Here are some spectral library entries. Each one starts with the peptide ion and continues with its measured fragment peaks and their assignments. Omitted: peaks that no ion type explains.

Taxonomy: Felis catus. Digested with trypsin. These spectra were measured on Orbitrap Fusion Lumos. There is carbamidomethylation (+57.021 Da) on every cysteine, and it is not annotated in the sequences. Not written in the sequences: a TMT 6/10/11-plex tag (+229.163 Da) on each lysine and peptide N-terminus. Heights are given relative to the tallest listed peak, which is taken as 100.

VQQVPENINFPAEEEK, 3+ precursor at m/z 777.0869
  120.080=15 (immonium F)
  169.097=13 (int(PA))
  230.170=76 (whole tag)
  341.145=27 (int(PEN))
  376.275=39 (y_1)
  466.250=20 (y_6++)
  505.318=21 (y_2)
  585.355=61 (b_3)
  634.360=27 (y_3)
  656.429=18 (a_4)
  684.423=100 (b_4)
  763.402=24 (y_4)
  834.440=30 (y_5)
  910.516=12 (b_6)
  931.490=83 (y_6)
  1024.559=35 (b_7)
  1078.559=11 (y_7)
  1192.604=16 (y_8)
  1398.750=23 (b_10)
ID confidence: 0.99

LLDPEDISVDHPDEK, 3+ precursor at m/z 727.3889
  110.070=33 (immonium H)
  225.097=4 (int(DH-CO))
  230.169=22 (whole tag)
  253.092=6 (int(DH))
  315.258=6 (a_1)
  342.128=12 (int(DPE))
  343.253=11 (b_1)
  359.201=6 (y_4++)
  376.274=14 (y_1)
  418.725=6 (y_5-H2O++)
  427.731=11 (y_5++)
  456.336=9 (b_2)
  485.246=3 (y_6++)
  505.317=26 (y_2)
  534.779=3 (y_7++)
  571.363=70 (b_3)
  578.294=4 (y_8++)
  620.344=15 (y_3)
  634.837=5 (y_9++)
  717.396=100 (y_4)
  721.383=7 (precursor-H2O+++)
  732.381=6 (b_11++)
  796.392=3 (y_12-H2O++)
  797.457=10 (b_5)
  805.397=15 (y_12++)
  854.454=9 (y_5)
  912.485=44 (b_6)
  969.481=10 (y_6)
  1025.570=8 (b_7)
  1068.552=3 (y_7)
  1094.589=7 (b_8-H2O)
  1112.599=9 (b_8)
  1155.579=5 (y_8)
  1211.663=4 (b_9)
  1298.702=3 (a_10)
  1326.694=24 (b_10)
ID confidence: 0.99

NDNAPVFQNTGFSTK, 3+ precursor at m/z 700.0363
  120.080=50 (immonium F)
  216.097=10 (int(NT))
  230.169=44 (whole tag)
  276.134=11 (int(FQ))
  376.275=54 (y_1)
  459.240=13 (b_2)
  477.323=32 (y_2)
  564.354=56 (y_3)
  573.282=30 (b_3)
  616.323=25 (a_4)
  644.319=100 (b_4)
  711.425=23 (y_4)
  741.371=16 (b_5)
  768.443=50 (y_5)
  812.444=23 (a_6)
  840.439=67 (b_6)
  869.493=16 (y_6)
  965.522=12 (y_7-H2O)
  966.513=8 (y_7-NH3)
  983.528=13 (y_7)
  987.506=38 (b_7)
  1115.562=16 (b_8)
ID confidence: 0.99